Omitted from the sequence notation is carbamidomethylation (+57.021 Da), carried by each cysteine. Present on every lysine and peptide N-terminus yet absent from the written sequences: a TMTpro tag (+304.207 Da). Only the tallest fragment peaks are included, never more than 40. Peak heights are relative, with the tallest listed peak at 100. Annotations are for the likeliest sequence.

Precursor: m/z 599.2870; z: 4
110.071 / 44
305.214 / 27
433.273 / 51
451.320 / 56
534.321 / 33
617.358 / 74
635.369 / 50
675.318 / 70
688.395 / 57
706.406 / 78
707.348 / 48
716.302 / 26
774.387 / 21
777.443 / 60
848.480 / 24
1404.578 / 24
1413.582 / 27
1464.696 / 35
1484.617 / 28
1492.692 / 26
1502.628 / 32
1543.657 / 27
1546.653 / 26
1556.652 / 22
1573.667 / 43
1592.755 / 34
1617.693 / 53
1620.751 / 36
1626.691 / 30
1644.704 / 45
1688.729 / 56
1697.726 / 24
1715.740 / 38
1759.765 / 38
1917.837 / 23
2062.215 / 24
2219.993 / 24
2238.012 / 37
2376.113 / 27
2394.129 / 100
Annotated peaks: 675.318 -> y9+, 774.387 -> y10+, 1404.578 -> y15+, 1546.653 -> y17+, 1617.693 -> y18+, 1688.729 -> y19+, 1759.765 -> y20+, 433.273 -> b1+, 534.321 -> b2+, 635.369 -> b3+, 706.406 -> b4+, 777.443 -> b5+, 848.480 -> b6+, 1492.692 -> b12+, 1620.751 -> b13+, 617.358 -> b3-H2O+, 688.395 -> b4-H2O+, 1464.696 -> a12+, 1592.755 -> a13+, 2394.129 -> parent+, 305.214 -> intact tag
Hits:
#1 QTTAAAAATFSEQVGGGSGGAGR plus a calcium ion in place of two protons (+37.947 Da), site not determined - 90%

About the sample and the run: The sample was taken from Rattus norvegicus. Cleavage enzyme: trypsin. The instrument was Q Exactive HF.